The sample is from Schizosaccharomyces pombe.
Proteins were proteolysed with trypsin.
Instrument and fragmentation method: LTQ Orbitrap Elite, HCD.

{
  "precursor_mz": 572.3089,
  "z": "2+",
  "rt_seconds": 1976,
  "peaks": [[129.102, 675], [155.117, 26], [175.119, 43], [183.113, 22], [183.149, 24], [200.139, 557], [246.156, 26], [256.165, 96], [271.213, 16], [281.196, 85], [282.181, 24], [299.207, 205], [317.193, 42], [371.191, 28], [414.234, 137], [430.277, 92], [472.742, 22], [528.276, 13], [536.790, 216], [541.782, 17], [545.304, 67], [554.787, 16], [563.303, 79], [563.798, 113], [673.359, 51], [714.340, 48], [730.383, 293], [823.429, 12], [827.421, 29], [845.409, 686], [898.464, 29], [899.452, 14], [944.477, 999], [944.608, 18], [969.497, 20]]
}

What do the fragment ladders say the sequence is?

Precursor m/z 572.3089 at 2+ works out to 1142.603 Da neutral mass.

y ions read from the C-terminal end; the starting point is water plus a proton (19.018):
y1 175.119: +156.101 = R
y2 246.156: +71.037 = A
y3 317.193: +71.037 = A
y4 430.277: +113.084 = L/I
y5 545.304: +115.027 = D
y6 673.359: +128.055 = Q
y7 730.383: +57.024 = G
y8 845.409: +115.026 = D
y9 944.477: +99.068 = V
How far from the last y ion to MH+? 199.13 = possibly A + K

In the b series, reading runs from the N-terminus and begins at a proton (1.007):
b2 200.139: +199.132 = possibly A + K
b3 299.207: +99.068 = V
b4 414.234: +115.027 = D
b(n) 714.340: +300.106 = possibly H + Y, or N + W
b(n) 827.421: +113.081 = L/I
b(n) 898.464: +71.043 = A
b(n) 969.497: +71.033 = A
Gap from the last b ion to MH+ - H2O: 156.10 = R

That gives [199.132]VDGQDLAAR; these steps do not settle the rest. L stands for leucine or isoleucine, which have the same mass.

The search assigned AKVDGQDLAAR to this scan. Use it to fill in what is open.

Gap 199.132 -> AK (199.132)
The whole peptide comes to 1142.604 Da, against 1142.603 measured.

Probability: 99%
Annotation:
175.119 → y_1
183.113 → b_2-NH3
200.139 → b_2
246.156 → y_2
256.165 → internal LAA
271.213 → a_3
281.196 → b_3-H2O
282.181 → b_3-NH3
299.207 → b_3
317.193 → y_3
371.191 → internal DLAA
414.234 → b_4
430.277 → y_4
472.742 → y_9++
528.276 → y_5-NH3
536.790 → y_10++
545.304 → y_5
563.303 → p-H2O++
563.798 → p-NH3++
673.359 → y_6
714.340 → b_7
730.383 → y_7
827.421 → b_8
845.409 → y_8
898.464 → b_9
944.477 → y_9
969.497 → b_10